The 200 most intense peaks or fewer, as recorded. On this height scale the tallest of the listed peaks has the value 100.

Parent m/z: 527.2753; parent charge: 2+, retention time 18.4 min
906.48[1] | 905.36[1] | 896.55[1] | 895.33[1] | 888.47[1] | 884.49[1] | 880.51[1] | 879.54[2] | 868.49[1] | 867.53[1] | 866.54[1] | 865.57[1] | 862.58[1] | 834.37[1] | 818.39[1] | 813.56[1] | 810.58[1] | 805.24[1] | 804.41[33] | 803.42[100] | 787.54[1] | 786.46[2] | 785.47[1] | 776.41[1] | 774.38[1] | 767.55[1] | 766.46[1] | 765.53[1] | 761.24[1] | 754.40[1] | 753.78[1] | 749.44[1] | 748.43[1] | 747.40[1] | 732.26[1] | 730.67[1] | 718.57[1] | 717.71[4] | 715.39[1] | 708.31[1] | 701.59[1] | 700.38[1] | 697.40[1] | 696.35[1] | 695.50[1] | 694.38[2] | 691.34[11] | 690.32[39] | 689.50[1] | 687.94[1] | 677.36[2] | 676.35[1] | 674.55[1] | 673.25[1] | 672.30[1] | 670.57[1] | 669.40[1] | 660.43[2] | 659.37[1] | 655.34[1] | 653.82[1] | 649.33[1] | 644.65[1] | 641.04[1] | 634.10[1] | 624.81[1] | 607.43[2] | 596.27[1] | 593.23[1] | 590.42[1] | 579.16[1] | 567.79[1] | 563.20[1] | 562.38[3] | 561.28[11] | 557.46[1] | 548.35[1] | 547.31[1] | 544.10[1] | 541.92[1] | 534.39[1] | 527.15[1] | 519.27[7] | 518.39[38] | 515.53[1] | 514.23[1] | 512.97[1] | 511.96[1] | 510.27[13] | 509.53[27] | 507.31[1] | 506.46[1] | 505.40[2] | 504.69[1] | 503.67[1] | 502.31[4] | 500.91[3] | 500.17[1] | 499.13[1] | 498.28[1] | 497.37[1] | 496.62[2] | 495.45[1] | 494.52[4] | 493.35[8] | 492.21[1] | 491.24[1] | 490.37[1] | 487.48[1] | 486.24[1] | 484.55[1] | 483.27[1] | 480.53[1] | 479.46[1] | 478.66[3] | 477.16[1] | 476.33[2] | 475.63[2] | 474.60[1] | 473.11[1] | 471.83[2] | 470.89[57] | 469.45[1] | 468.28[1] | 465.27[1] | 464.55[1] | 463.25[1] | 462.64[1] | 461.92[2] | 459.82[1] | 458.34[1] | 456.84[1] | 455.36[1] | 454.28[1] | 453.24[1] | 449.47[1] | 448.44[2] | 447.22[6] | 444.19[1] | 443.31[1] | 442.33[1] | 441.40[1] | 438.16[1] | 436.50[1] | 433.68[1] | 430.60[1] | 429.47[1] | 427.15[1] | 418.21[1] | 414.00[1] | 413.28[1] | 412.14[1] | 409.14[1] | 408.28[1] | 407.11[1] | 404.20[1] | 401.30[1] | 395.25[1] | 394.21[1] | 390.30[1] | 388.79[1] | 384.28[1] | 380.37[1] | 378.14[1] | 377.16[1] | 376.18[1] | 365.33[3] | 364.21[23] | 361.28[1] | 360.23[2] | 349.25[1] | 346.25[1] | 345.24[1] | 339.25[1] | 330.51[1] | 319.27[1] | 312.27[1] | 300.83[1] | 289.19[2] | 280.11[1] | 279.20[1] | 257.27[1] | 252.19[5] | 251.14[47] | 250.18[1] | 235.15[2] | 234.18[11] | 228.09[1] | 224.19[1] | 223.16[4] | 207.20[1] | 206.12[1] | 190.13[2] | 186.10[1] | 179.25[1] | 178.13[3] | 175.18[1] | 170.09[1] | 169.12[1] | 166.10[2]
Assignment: LHIENSANR
How sure: very high, 99%
Monoisotopic mass: 1052.5363 Da | Mass error: -0.2 ppm | Bond coverage: 6 of 8 | Neutral mass: 1052.536 Da | Residues whose order the peaks leave open: A7-R9
Peak labels: 223.16 (a2); 234.18 (b2-NH3); 251.14 (b2); 360.23 (y3); 361.28 (y3 isotope); 364.21 (b3); 365.33 (b3 isotope); 447.22 (y4); 461.92 (y8-H2O++); 470.89 (y8++); 493.35 (b4); 518.39 (precursor-H2O++); 561.28 (y5); 562.38 (y5 isotope); 607.43 (b5); 690.32 (y6); 691.34 (y6 isotope); 786.46 (y7-NH3); 787.54 (y7-NH3 isotope); 803.42 (y7); 804.41 (y7 isotope)

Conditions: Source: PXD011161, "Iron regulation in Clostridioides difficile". The specimen is from Clostridioides difficile 050-P50-2011. The digest was prepared with trypsin. Which instrument and fragmentation? LTQ Orbitrap Elite and CID. Fragments were measured at unit resolution, so match them within 0.5 m/z.